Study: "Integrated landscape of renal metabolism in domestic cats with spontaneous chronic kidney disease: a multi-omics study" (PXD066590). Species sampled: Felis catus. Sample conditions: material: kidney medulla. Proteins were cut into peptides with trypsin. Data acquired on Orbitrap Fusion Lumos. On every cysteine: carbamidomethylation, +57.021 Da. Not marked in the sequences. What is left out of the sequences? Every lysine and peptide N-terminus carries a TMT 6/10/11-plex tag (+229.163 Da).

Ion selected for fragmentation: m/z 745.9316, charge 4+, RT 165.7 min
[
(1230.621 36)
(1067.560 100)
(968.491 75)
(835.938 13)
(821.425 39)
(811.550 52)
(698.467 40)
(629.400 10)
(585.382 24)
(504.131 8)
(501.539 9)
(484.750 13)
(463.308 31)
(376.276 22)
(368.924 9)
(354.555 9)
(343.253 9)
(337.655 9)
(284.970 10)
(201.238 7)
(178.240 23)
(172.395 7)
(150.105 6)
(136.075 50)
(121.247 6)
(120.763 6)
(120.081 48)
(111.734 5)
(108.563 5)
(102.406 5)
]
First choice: LLEIIPSQYSSLTTIATVMNLSK (90%)
Modified residues: only the fixed ones; Calculated monoisotopic mass: 2979.6972 Da; Precursor error: +0.0 ppm; Share of listed intensity explained: 33%; Backbone bonds with an ion: 6 of 22; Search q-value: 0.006; Protein match: Peroxisomal bifunctional enzyme (EHHADH, A0ABI8A615); Measured neutral mass: 2979.697 Da; Residues whose order the peaks leave open: L2-E3, P6-L21
Matched peaks: imm. Y = 136.075, b1 = 343.253, y1 = 376.276, y2 = 463.308, b3 = 585.382, b4 = 698.467, b5 = 811.550